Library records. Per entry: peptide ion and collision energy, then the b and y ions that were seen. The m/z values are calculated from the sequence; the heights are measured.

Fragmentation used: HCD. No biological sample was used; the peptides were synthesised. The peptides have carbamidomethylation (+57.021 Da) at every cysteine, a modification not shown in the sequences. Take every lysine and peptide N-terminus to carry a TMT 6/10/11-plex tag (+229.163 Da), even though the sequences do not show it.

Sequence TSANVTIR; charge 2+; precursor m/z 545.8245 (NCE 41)
175.119 [969] "y_1"
288.203 [80] "y_2"
331.218 [130] "b_1"
389.251 [70] "y_3"
418.250 [130] "b_2"
488.319 [60] "y_4"
489.287 [260] "b_3"
602.362 [60] "y_5"
603.330 [999] "b_4"
673.399 [70] "y_6"
702.398 [410] "b_5"
760.431 [240] "y_7"
803.446 [290] "b_6"

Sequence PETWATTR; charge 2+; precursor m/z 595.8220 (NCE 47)
175.119 [999] "y_1"
276.167 [170] "y_2"
327.223 [10] "b_1"
377.214 [100] "y_3"
448.251 [140] "y_4"
456.266 [609] "b_2"
557.313 [659] "b_3"
634.331 [80] "y_5"
735.378 [120] "y_6"
743.393 [190] "b_4"
814.430 [90] "b_5"
864.421 [20] "y_7"
915.477 [10] "b_6"

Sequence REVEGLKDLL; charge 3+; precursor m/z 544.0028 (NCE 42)
132.102 [400] "y_1"
193.639 [400] "b_1^2+"
245.186 [200] "y_2"
258.161 [800] "b_2^2+"
307.695 [200] "b_3^2+"
372.216 [999] "b_4^2+"
386.271 [300] "b_1"
400.727 [700] "b_5^2+"
457.269 [400] "b_6^2+"
515.314 [200] "b_2"
635.898 [200] "b_7^2+"
693.411 [800] "b_8^2+"
717.471 [500] "y_4"
743.425 [300] "b_4"
800.446 [300] "b_5"
830.555 [100] "y_5"
887.576 [300] "y_6"
913.530 [400] "b_6"

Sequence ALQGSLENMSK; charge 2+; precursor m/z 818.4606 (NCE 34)
301.207 [999] "b_1"
376.276 [400] "y_1"
414.291 [829] "b_2"
463.308 [470] "y_2"
542.350 [709] "b_3"
594.348 [260] "y_3"
599.371 [260] "b_4"
611.819 [20] "y_9^2+"
686.403 [330] "b_5"
708.391 [490] "y_4"
799.488 [250] "b_6"
837.434 [360] "y_5"
928.530 [330] "b_7"
950.518 [160] "y_6"
1037.550 [170] "y_7"
1042.573 [240] "b_8"
1094.571 [599] "y_8"
1173.614 [170] "b_9"
1222.630 [290] "y_9"
1260.646 [120] "b_10"
1335.714 [260] "y_10"